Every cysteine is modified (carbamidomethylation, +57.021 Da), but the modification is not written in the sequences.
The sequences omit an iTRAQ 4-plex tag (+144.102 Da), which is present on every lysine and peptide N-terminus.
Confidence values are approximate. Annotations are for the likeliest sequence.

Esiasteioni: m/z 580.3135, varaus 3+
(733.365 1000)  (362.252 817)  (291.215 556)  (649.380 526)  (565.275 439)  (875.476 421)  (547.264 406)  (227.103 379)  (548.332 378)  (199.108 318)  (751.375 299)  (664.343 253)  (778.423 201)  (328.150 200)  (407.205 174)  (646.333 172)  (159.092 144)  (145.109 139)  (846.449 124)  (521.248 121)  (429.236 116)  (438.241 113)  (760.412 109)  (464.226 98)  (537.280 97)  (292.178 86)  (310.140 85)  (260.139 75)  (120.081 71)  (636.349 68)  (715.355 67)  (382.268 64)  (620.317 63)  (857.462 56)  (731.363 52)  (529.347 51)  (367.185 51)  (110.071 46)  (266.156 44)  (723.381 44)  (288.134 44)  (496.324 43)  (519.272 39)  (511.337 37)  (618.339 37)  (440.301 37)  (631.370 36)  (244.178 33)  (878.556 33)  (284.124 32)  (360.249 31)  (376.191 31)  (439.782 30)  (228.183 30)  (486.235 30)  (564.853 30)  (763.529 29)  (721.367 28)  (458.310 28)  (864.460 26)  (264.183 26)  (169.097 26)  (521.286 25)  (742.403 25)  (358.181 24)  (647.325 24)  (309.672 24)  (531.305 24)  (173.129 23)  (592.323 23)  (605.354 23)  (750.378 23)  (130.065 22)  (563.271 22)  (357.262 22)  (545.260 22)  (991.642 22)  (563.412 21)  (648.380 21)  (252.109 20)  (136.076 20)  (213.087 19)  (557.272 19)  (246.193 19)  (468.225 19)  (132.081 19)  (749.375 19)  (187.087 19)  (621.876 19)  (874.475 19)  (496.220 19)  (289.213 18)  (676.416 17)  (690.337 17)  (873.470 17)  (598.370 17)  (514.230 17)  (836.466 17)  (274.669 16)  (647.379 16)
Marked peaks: 120.081 immonium F, 145.109 intact tag, 159.092 immonium W, 199.108 internal PE-CO, 227.103 internal PE, 260.139 internal TW-CO, 264.183 a1, 266.156 y3-NH3++, 274.669 y3++, 288.134 internal TW, 291.215 y1, 292.178 b1, 310.140 internal PET-H2O, 328.150 internal PET, 362.252 y2, 407.205 b2, 429.236 y6-H2O++, 438.241 y6++, 464.226 b3, 514.230 internal PETW, 531.305 y3-NH3, 537.280 a4, 547.264 b4-H2O, 548.332 y3, 565.275 b4, 631.370 y4-H2O, 636.349 a5, 646.333 b5-H2O, 649.380 y4, 664.343 b5, 723.381 a6, 733.365 b6-H2O, 751.375 b6, 760.412 y5-H2O, 778.423 y5, 836.466 a7, 846.449 b7-H2O, 857.462 y6-H2O, 864.460 b7, 875.476 y6
Possible identities:
1. FDGTVSIPETWAK | 0.99
Calculated mass: 1737.9181 Da; Precursor error: +0.3 ppm; Intensity explained: 82%; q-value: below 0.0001; Protein: Tektin-5 (Tekt5, G5E8A8); Residues: 286-298; Protein's organism: Mus musculus; Neutral mass: 1737.919 Da; Residues whose order the peaks leave open: none

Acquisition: Species sampled: Mus musculus. Conditions of this sample: material: sperm; itraq mix: Cmtm4 knockout and wild type. The digestion used trypsin. Acquired on Q Exactive.